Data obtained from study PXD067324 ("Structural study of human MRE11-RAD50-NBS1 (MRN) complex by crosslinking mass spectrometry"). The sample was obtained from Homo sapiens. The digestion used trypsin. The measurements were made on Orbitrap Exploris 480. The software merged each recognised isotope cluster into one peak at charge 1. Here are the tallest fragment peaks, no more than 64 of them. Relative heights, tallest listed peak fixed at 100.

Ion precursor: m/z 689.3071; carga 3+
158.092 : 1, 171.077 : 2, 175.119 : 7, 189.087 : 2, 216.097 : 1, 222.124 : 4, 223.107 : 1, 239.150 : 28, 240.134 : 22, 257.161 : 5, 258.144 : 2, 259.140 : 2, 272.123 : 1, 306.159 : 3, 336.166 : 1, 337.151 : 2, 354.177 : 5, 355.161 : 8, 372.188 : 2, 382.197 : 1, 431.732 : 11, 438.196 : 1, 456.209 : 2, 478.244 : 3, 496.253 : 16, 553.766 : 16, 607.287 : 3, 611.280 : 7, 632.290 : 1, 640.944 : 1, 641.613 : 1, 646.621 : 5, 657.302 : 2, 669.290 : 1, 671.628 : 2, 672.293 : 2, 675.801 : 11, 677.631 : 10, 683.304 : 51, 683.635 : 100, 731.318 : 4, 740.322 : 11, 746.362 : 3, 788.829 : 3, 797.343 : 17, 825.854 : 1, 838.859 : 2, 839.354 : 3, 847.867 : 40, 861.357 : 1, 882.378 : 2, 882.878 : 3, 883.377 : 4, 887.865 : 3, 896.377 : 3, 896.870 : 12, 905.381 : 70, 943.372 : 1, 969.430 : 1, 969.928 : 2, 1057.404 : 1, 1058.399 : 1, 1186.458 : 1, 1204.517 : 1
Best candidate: QKN(+0.98)TNEEDDEVREAMTR, probability 99%
Modified residues: deamidation on N3
Calculated monoisotopic mass: 2064.9018 Da
Precursor mass error: -1.1 ppm
Intensity explained: 90%
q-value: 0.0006
Protein's organism: Homo sapiens
Neutral mass: 2064.899 Da
Assigned peaks: 158.092 is y1-NH3, 175.119 is y1, 216.097 is TN internal, 239.150 is b2-H2O, 240.134 is b2-NH3, 257.161 is b2, 259.140 is y2-NH3, 354.177 is b3-H2O, 355.161 is b3-NH3, 372.188 is b3, 382.197 is y6(2+), 431.732 is y7(2+), 456.209 is b4-NH3, 478.244 is y4, 496.253 is y8(2+), 553.766 is y9(2+), 607.287 is y5, 611.280 is y10(2+), 646.621 is y16(3+), 675.801 is y11(2+), 683.304 is precursor-H2O(3+), 683.635 is precursor-NH3(3+), 731.318 is y12-H2O(2+), 740.322 is y12(2+), 746.362 is y6-NH3, 788.829 is y13-NH3(2+), 797.343 is y13(2+), 838.859 is y14-H2O(2+), 839.354 is y14-NH3(2+), 847.867 is y14(2+), 896.377 is y15-H2O(2+), 896.870 is y15-NH3(2+), 905.381 is y15(2+), 943.372 is b8-NH3, 969.430 is y16(2+), 969.928 is y16(2+)+i, 1057.404 is b9-H2O, 1058.399 is b9-NH3, 1186.458 is b10-H2O, 1204.517 is y10-NH3